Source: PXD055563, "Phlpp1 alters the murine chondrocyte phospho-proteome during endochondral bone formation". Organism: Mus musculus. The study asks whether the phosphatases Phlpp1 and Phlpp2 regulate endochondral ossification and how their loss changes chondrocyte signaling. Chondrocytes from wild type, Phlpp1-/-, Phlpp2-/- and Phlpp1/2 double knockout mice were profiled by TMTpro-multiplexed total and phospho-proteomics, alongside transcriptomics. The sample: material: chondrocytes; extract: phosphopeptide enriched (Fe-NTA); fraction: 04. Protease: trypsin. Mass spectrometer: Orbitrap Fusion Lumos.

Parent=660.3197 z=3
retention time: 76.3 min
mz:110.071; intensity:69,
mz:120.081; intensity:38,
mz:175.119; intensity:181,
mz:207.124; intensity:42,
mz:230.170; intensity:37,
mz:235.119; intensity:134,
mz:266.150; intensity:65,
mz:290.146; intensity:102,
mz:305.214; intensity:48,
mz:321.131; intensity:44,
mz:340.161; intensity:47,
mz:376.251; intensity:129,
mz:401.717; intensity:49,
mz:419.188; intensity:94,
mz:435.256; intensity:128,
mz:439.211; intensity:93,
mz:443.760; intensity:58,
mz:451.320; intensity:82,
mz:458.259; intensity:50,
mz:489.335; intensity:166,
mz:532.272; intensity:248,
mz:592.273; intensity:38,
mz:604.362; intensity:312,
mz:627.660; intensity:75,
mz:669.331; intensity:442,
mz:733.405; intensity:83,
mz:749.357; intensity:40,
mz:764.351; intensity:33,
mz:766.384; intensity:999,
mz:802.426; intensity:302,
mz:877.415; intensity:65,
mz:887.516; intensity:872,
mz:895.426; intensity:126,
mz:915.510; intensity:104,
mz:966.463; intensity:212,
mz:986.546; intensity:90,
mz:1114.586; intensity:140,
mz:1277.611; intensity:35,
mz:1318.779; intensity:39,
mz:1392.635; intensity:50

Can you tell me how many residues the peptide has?
Number of residues: 14.

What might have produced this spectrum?
(+304.21)-ALDES(+79.97)LAEPHLEDR - 0.99

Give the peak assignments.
{"immonium H": 110.071, "y1": 175.119, "internal-PH-CO": 207.124, "internal-PH": 235.119, "y2": 290.146, "whole tag": 305.214, "b1": 376.251, "y3": 419.188, "y7-H2O++": 439.211, "b2": 489.335, "y4": 532.272, "internal-PHLED": 592.273, "b3": 604.362, "precursor-H3PO4+++": 627.660, "y5": 669.331, "b4": 733.405, "y6-NH3": 749.357, "y6": 766.384, "b5-H3PO4": 802.426, "y7-H2O": 877.415, "y7": 895.426, "b6-H3PO4": 915.510, "y8": 966.463, "b7-H3PO4": 986.546, "y11-H3PO4": 1277.611, "y12-H3PO4": 1392.635}